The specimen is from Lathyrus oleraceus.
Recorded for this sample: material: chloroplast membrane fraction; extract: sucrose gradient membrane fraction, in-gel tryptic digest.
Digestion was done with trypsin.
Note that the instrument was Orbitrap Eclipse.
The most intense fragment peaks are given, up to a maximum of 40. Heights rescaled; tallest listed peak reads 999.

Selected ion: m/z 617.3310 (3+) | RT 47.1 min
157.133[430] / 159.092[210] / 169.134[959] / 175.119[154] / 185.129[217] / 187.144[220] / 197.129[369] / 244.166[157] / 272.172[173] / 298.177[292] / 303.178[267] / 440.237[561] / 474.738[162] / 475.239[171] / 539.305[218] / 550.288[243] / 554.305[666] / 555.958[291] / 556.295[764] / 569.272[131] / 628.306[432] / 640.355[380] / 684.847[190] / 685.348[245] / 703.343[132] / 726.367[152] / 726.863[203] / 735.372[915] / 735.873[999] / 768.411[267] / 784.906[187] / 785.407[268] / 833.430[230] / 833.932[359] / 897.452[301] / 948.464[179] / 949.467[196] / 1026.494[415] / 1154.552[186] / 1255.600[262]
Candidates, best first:
- LAPVTLTQEEQTVHQR (confidence 99%)
Theoretical neutral mass: 1848.9694 Da
Bond coverage: 14 of 15
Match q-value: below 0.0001
Protein: Sister chromatid cohesion protein 1 (KIW84_050274, A0A9D4WI47)
Observed mass: 1848.971 Da
Residues the ladder does not order: L1-A2
Assigned peaks:
157.133[430] <a2> / 159.092[210] <?> / 169.134[959] <int PV-CO> / 175.119[154] <y1> / 185.129[217] <b2> / 187.144[220] <?> / 197.129[369] <int PV> / 244.166[157] <?> / 272.172[173] <?> / 298.177[292] <int PVT> / 303.178[267] <y2> / 440.237[561] <y3> / 474.738[162] <?> / 475.239[171] <?> / 539.305[218] <y4> / 550.288[243] <?> / 554.305[666] <?> / 555.958[291] <y14+++> / 556.295[764] <?> / 569.272[131] <y9-NH3++> / 628.306[432] <y10++> / 640.355[380] <y5> / 684.847[190] <y11++> / 685.348[245] <y11++ isotope> / 703.343[132] <?> / 726.367[152] <y12-H2O++> / 726.863[203] <y12-NH3++> / 735.372[915] <y12++> / 735.873[999] <y12++ isotope> / 768.411[267] <y6> / 784.906[187] <y13++> / 785.407[268] <y13++ isotope> / 833.430[230] <y14++> / 833.932[359] <y14++ isotope> / 897.452[301] <y7> / 948.464[179] <?> / 949.467[196] <?> / 1026.494[415] <y8> / 1154.552[186] <y9> / 1255.600[262] <y10>